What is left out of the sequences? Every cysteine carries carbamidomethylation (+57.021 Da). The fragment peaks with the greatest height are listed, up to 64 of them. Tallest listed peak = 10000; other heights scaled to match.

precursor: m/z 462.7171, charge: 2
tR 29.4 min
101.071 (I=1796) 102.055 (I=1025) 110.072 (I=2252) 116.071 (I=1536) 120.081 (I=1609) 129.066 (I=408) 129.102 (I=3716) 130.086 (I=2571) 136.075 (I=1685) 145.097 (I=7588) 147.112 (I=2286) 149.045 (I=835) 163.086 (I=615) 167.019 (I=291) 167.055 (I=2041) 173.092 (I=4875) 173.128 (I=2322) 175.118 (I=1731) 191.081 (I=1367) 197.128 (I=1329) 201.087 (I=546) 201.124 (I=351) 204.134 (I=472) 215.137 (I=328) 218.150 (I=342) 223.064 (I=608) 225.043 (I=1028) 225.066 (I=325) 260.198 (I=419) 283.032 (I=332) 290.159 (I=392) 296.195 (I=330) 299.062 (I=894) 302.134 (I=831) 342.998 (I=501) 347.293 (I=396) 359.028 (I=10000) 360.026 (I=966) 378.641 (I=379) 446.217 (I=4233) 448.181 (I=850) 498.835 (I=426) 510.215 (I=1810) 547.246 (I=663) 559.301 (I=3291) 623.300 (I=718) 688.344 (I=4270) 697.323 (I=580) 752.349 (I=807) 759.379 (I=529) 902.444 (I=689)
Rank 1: TAEIGM(ox)MR
Confidence: possible
Runners-up: TAEIGMM(ox)R [possible]
The doubt is over which residue is modified.
From protein: ABC3 transporter permease C-terminal domain-containing protein (HMPREF9195_02080, A0AA87NKJ6); Position in protein: 401-408; Neutral mass: 923.420 Da
Peak assignments (top candidate):
101.071 (I=1796) [?] 102.055 (I=1025) [imm(E)] 110.072 (I=2252) [?] 116.071 (I=1536) [?] 120.081 (I=1609) [?] 129.066 (I=408) [?] 129.102 (I=3716) [?] 130.086 (I=2571) [?] 136.075 (I=1685) [?] 145.097 (I=7588) [a2] 147.112 (I=2286) [?] 149.045 (I=835) [?] 163.086 (I=615) [?] 167.019 (I=291) [?] 167.055 (I=2041) [?] 173.092 (I=4875) [b2] 173.128 (I=2322) [?] 175.118 (I=1731) [y1] 191.081 (I=1367) [?] 197.128 (I=1329) [?] 201.087 (I=546) [?] 201.124 (I=351) [?] 204.134 (I=472) [?] 215.137 (I=328) [?] 218.150 (I=342) [?] 223.064 (I=608) [?] 225.043 (I=1028) [?] 225.066 (I=325) [?] 260.198 (I=419) [?] 283.032 (I=332) [?] 290.159 (I=392) [?] 296.195 (I=330) [?] 299.062 (I=894) [?] 302.134 (I=831) [b3] 342.998 (I=501) [?] 347.293 (I=396) [?] 359.028 (I=10000) [?] 360.026 (I=966) [?] 378.641 (I=379) [?] 446.217 (I=4233) [y4-CH4SO] 448.181 (I=850) [?] 498.835 (I=426) [?] 510.215 (I=1810) [y4] 547.246 (I=663) [?] 559.301 (I=3291) [y5-CH4SO] 623.300 (I=718) [y5] 688.344 (I=4270) [y6-CH4SO] 697.323 (I=580) [?] 752.349 (I=807) [y6] 759.379 (I=529) [y7-CH4SO] 902.444 (I=689) [?]

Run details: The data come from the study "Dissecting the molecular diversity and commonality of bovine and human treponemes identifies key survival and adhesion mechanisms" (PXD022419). Experimental condition: material: cell pellet. Proteins were proteolysed with trypsin. Acquired on Q Exactive.